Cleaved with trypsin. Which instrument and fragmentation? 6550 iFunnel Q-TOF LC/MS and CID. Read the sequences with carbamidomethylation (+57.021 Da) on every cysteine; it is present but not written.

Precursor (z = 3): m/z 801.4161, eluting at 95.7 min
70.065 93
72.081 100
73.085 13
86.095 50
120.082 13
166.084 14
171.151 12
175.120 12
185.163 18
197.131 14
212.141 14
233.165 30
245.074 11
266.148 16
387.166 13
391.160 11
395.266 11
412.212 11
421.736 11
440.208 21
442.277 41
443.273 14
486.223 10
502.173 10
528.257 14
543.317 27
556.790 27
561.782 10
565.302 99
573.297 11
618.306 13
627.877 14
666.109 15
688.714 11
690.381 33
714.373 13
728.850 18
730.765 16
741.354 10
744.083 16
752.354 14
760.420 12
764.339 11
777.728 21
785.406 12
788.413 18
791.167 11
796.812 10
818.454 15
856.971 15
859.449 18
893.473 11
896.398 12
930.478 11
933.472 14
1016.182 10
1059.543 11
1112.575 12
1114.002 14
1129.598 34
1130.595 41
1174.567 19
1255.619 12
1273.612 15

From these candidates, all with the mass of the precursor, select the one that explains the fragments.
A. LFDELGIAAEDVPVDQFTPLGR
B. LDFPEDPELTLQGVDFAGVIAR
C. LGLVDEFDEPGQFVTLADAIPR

It is A, LFDELGIAAEDVPVDQFTPLGR.

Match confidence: 0.99
Interpreted peaks: 72.081 V immonium | 565.302 y(10) 2+ | 70.065 P immonium | 86.095 L/I immonium | 1130.595 y(10) iso1 | 442.277 y(4) | 1129.598 y(10) | 690.381 y(6) | 233.165 a(2) | 543.317 y(5) | 556.790 y(10)-NH3 2+ | 440.208 int(PVDQ) | 1174.567 b(11) | 859.449 b(8) | 788.413 b(7) | 1273.612 b(12) | 818.454 y(7) | 933.472 y(8) | 120.082 F immonium | 73.085 V immonium iso1 | 618.306 b(5) | 760.420 a(7) | 1255.619 b(12)-H2O | 175.120 y(1) | 1112.575 y(10)-NH3 | 930.478 b(9) | 1059.543 b(10) | 391.160 int(DQF) | 245.074 int(DE)